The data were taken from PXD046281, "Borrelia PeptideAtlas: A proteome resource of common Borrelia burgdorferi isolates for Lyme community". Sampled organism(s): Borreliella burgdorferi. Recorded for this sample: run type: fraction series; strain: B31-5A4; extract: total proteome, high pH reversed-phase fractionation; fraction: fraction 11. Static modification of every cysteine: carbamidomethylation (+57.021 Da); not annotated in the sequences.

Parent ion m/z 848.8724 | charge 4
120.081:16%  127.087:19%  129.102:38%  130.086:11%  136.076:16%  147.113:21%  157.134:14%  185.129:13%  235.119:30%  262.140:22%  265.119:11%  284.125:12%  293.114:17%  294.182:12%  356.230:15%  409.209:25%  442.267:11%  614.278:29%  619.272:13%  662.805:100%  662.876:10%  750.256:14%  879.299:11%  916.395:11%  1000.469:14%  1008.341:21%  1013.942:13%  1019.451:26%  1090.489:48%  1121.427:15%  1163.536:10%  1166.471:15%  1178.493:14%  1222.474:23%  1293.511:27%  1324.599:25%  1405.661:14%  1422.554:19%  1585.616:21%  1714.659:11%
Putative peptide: unidentified
Precursor neutral mass: 3391.460 Da